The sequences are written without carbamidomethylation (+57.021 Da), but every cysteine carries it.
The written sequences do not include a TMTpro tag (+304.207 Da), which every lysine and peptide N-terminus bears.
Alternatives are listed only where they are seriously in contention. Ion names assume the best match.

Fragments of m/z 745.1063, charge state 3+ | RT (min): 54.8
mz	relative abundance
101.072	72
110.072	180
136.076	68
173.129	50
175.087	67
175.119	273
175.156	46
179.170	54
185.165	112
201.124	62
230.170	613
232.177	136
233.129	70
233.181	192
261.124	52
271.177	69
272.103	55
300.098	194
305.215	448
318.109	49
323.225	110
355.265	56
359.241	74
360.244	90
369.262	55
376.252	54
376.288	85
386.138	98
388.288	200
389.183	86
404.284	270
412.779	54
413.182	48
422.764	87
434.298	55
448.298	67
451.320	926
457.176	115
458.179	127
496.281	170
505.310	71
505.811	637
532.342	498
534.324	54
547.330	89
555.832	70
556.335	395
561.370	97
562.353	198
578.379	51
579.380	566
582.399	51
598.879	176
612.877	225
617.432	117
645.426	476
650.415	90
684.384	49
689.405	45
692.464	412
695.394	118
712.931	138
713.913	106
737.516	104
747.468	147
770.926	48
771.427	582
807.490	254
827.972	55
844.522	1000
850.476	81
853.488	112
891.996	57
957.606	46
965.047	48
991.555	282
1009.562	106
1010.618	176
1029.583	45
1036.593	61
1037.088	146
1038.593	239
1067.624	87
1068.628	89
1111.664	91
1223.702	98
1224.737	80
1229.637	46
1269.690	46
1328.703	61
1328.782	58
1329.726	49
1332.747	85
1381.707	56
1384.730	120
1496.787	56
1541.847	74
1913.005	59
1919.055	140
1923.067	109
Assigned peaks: 451.320 (y1) | 579.380 (y2) | 692.464 (y3) | 807.490 (y4) | 1009.562 (y5) | 1223.702 (y7) | 1496.787 (y10) | 737.516 (b1) | 369.262 (b1 2+) | 412.779 (b2 2+) | 448.298 (b3 2+) | 1010.618 (b4) | 505.811 (b4 2+) | 1111.664 (b5) | 556.335 (b5 2+) | 1224.737 (b6) | 612.877 (b6 2+) | 713.913 (b7 2+) | 1541.847 (b8) | 771.427 (b8 2+) | 827.972 (b9 2+) | 891.996 (b10 2+) | 434.298 (y1-NH3) | 561.370 (y2-H2O) | 562.353 (y2-NH3) | 991.555 (y5-H2O) | 496.281 (y5-H2O 2+) | 547.330 (b5-H2O 2+) | 101.072 (imm(Q)) | 305.215 (whole tag)
Hits:
#1 KSADTLW[+15.9949]DIQK	0.90
Modifications: oxidation on W7
Chemical formula: C82[13C]21H168N18[15N]6O29
Theoretical neutral mass: 2232.2936 Da
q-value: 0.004
Source protein: L-lactate dehydrogenase B chain (LDHB, P07195)

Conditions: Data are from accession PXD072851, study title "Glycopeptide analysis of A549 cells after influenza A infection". Sample details: organism: Homo sapiens; influenza A virus; strain: A549; material: cells; fraction: F14. Digest: trypsin. The data were collected using HCD fragmentation.